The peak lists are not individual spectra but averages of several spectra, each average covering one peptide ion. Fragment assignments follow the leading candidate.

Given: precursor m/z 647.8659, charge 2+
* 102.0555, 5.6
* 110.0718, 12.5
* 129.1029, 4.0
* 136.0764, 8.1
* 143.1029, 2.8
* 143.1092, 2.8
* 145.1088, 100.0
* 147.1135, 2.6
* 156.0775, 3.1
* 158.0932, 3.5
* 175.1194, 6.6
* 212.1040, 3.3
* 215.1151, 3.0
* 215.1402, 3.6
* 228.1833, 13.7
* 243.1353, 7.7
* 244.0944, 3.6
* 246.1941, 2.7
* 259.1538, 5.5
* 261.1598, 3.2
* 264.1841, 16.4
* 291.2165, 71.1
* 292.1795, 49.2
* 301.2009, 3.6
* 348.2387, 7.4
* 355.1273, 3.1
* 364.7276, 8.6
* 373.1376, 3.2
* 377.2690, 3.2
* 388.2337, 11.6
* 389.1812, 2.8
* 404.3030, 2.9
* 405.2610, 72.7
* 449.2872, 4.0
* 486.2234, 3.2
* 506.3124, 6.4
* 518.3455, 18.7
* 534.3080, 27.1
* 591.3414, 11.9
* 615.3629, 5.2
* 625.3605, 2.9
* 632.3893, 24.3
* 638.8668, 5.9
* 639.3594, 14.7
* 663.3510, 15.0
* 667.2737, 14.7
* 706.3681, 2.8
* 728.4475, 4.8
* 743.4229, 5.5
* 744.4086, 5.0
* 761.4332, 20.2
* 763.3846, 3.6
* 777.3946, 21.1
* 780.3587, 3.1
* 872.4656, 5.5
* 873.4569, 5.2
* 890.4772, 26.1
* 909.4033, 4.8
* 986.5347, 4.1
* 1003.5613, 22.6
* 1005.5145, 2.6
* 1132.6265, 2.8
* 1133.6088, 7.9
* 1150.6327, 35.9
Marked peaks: 102.06 is immonium E, 145.11 is intact tag, 215.14 is int LE-CO, 243.14 is int LE, 244.09 is int EN, 264.18 is a1, 291.22 is y1, 292.18 is b1, 355.13 is int EEN-H2O, 373.14 is int EEN, 377.27 is a2, 388.23 is y2-NH3, 405.26 is b2, 486.22 is int LEEN, 506.31 is a3, 518.35 is y3, 534.31 is b3, 615.36 is y4-NH3, 632.39 is y4, 638.87 is precursor-H2O 2+, 639.36 is precursor-NH3 2+, 663.35 is b4, 743.42 is y5-H2O, 744.41 is y5-NH3, 761.43 is y5, 777.39 is b5, 872.47 is b6-H2O, 873.46 is b6-NH3, 890.48 is b6, 1003.56 is y7
Proposed sequence: [+144.1021]-FLEENINK[+144.1021] (confident)
Cleavages seen: 7 of 7; Order taken from the database: none

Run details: Organism: Plasmodium falciparum. Precursors were fragmented using HCD.